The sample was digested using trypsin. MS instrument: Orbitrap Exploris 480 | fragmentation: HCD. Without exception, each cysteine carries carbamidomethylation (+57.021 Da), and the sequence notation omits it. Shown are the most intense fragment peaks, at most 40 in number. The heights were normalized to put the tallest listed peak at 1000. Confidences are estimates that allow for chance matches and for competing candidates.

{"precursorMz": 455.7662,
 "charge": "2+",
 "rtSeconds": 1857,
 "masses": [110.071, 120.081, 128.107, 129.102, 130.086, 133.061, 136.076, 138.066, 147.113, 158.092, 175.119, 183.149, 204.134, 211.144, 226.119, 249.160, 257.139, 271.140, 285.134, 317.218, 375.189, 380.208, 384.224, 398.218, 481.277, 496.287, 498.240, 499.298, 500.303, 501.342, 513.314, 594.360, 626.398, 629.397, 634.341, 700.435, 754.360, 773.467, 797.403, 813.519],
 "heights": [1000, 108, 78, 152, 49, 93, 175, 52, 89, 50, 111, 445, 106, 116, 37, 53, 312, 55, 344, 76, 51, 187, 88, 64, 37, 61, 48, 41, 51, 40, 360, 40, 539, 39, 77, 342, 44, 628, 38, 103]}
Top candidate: HFLPQLR (confidence 0.95)
Mods: none
Chemical formula: C43H67N13O9
Share of listed intensity explained: 68%
Source protein: SDR family oxidoreductase (C0Q91_07680, A0A2A2UFP4)
Protein positions: 117-123
Observed mass: 909.518 Da
Order not fixed by the main ion series: P4-L6
Assignments: Imm-H = 110.071, Imm-F = 120.081, y1-NH3 = 158.092, y1 = 175.119, internal-LP-CO = 183.149, internal-LP = 211.144, internal-PQ = 226.119, a2 = 257.139, b2 = 285.134, b3-H2O = 380.208, b3 = 398.218, y4-NH3 = 496.287, y4 = 513.314, y5 = 626.398, y6 = 773.467